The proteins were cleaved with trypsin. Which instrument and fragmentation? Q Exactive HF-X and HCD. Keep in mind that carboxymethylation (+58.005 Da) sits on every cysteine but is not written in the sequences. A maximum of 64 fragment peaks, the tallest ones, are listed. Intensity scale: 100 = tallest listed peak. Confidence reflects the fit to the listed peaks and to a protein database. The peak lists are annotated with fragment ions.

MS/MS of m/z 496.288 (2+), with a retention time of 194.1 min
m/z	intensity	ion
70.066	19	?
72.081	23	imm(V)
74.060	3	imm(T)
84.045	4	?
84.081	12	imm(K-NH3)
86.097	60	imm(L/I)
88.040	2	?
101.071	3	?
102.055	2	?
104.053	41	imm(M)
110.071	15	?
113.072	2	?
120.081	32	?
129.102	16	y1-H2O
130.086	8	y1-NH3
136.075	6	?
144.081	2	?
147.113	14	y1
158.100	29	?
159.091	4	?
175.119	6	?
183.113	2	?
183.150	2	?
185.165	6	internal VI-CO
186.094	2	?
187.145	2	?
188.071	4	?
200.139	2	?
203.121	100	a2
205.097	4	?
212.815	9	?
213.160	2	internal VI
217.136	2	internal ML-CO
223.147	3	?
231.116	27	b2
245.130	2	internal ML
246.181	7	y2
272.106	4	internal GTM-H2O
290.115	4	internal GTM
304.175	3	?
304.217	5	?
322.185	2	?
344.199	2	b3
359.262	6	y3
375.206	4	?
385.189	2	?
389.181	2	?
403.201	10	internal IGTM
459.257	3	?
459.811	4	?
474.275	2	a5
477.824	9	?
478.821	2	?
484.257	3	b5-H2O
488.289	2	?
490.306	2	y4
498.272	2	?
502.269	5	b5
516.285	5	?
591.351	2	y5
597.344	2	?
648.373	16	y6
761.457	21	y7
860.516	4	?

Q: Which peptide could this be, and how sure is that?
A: MVIGTMLVK (99%)

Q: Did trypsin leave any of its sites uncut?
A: The peptide contains none.